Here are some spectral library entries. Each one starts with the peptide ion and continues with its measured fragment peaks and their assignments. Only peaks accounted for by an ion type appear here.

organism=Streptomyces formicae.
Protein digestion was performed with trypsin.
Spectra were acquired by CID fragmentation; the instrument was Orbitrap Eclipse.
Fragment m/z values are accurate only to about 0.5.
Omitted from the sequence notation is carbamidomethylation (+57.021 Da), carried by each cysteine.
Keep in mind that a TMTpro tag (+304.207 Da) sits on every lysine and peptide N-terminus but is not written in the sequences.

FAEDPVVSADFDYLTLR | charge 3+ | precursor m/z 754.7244
288.17  96 [y2]; 389.26  430 [y3]; 390.18  72 [y3 isotope]; 432.69  392 [b5++]; 482.25  327 [b6++]; 502.37  136 [y4]
531.87  999 [b7++]; 575.35  295 [b8++]; 600.89  126 [y10++]; 601.84  440 [b9-H2O++]; 641.27  73 [y11-H2O++]; 650.26  145 [y11++]
652.34  67 [b3]; 665.42  185 [y5]; 668.33  158 [b10++]; 767.36  401 [b4]; 780.40  212 [y6]; 880.92  383 [b13++]
927.51  232 [y7]; 928.37  96 [y7 isotope]; 937.39  552 [b14++]; 963.50  459 [b6]; 964.43  179 [b6 isotope]; 978.87  71 [b15-H2O++]
988.45  275 [b15++]; 1042.61  599 [y8]; 1043.57  179 [y8 isotope]; 1062.62  400 [b7]; 1063.58  108 [b7 isotope]; 1113.61  182 [y9]
1114.52  79 [y9 isotope]; 1182.59  64 [y10-H2O]; 1200.59  501 [y10]; 1201.72  162 [y10 isotope]; 1299.71  88 [y11]; 1300.65  81 [y11 isotope]
How sure: very strong

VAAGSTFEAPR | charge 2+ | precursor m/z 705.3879
343.15  308 [y3]; 376.28  166 [a1]; 404.27  589 [b1]; 475.32  205 [b2]; 546.40  188 [b3]; 586.39  148 [b4-NH3]
603.43  80 [b4]; 619.39  77 [y5]; 690.34  96 [b5]; 696.39  437 [parent-H2O++]; 791.43  102 [b6]; 807.39  63 [y7]
864.41  209 [y8]; 935.53  269 [y9]; 1006.56  999 [y10]; 1007.55  138 [y10 isotope]; 1067.57  642 [b8]; 1138.61  349 [b9]
How sure: very strong

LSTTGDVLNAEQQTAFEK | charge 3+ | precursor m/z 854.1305
418.26  54 [b1]; 451.33  532 [y1]; 452.25  74 [y1 isotope]; 562.32  101 [y2-H2O]; 580.35  526 [y2]; 638.81  145 [b10++]
703.38  76 [b11++]; 726.32  58 [y10-H2O++]; 727.42  697 [y3]; 728.35  154 [y3 isotope]; 735.54  71 [y10++]; 767.27  63 [b12++]
798.46  301 [y4]; 799.41  65 [y4 isotope]; 822.35  62 [b13-H2O++]; 831.50  348 [b13++]; 872.88  229 [b14-H2O++]; 881.92  422 [b14++]
899.58  290 [y5]; 908.47  999 [b15-H2O++]; 917.48  158 [b15++]; 981.98  79 [b16-H2O++]; 990.98  320 [b16++]; 1027.65  56 [y6]
1046.52  138 [b17-H2O++]; 1055.54  195 [b17++]; 1091.65  149 [b8]; 1092.54  86 [b8 isotope]; 1155.63  71 [y7]; 1205.73  82 [b9]
1276.73  132 [b10]; 1405.74  141 [b11]; 1533.84  77 [b12]
How sure: very strong

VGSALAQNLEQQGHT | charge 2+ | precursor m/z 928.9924
376.38  85 [a1]; 404.32  348 [b1]; 425.25  101 [y4-NH3]; 548.33  118 [b3]; 552.26  115 [y5-H2O]; 553.16  117 [y5-NH3]
570.26  91 [y5]; 619.39  273 [b4]; 699.39  119 [y6]; 732.49  474 [b5]; 803.51  400 [b6]; 869.44  999 [b14++]
908.35  196 [y8-H2O]; 919.98  194 [parent-H2O++]; 1045.66  156 [b8]; 1054.44  132 [y9]; 1107.49  78 [y10-H2O]; 1125.55  285 [y10]
1158.71  533 [b9]; 1238.55  185 [y11]; 1287.72  759 [b10]; 1309.69  79 [y12]; 1415.81  446 [b11]; 1435.65  114 [y14-H2O]
1453.67  433 [y14]; 1543.80  436 [b12]; 1600.91  489 [b13]
How sure: very strong